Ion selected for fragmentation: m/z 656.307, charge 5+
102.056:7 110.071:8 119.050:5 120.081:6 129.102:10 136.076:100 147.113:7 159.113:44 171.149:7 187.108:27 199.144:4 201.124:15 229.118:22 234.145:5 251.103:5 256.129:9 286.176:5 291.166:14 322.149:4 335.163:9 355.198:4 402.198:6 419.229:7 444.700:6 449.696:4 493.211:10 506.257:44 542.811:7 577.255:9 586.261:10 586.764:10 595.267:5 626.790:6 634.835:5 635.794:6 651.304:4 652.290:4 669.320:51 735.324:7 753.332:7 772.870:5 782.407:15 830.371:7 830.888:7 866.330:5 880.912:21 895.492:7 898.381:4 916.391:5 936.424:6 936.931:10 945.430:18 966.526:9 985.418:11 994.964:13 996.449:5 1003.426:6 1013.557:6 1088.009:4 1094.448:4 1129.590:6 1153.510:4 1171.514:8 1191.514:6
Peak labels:
  147.11 y1
  234.15 y2
  291.17 y3
  419.23 y4
  506.26 y5
  669.32 y6
  335.16 y6(2+)
  782.41 y7
  895.49 y8
  966.53 y9
  1129.59 y10
  772.87 y13(2+)
  880.91 y15(2+)
  945.43 y16(2+)
  994.96 y17(2+)
  1088.01 y19(2+)
  322.15 b3
  652.29 b6
  753.33 b7
  916.39 b8
  1003.43 b9
  595.27 b11(2+)
  1191.51 b21(2+)
  129.10 y1-H2O
  402.20 y4-NH3
  651.30 y6-H2O
  936.42 y16-H2O(2+)
  735.32 b7-H2O
  898.38 b8-H2O
  449.70 b8-H2O(2+)
  985.42 b9-H2O
  493.21 b9-H2O(2+)
  1171.51 b11-H2O
  586.26 b11-H2O(2+)
  635.79 b12-H2O(2+)
  159.11 int(SV-CO)
  171.15 int(VV-CO)
  187.11 int(SV)
  199.14 int(VV)
  201.12 int(VE-CO)
  229.12 int(VE)
  251.10 int(YS)
  286.18 int(VSV)
  102.06 immonium E
  110.07 immonium H
  136.08 immonium Y
  586.76 b11-H2O(2+) isotope
  936.93 y16-H2O(2+) isotope
Sequence: SPHWGSTYSVSVVETDYDHYALLYSQGSK at M+1
Estimated confidence: confident, 99%
Modified residues: none
Molecular formula: C148H210N36O49
Calculated mass: 3275.5047 Da
Bonds covered: 21 of 28
From protein: Prostaglandin-H2 D-isomerase (PTGDS, F7EEW0)
Location: 109-137

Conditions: Sample from Macaca mulatta. Sample details: material: cerebrospinal fluid. The digestion used trypsin. Spectra were recorded on Q Exactive using HCD fragmentation.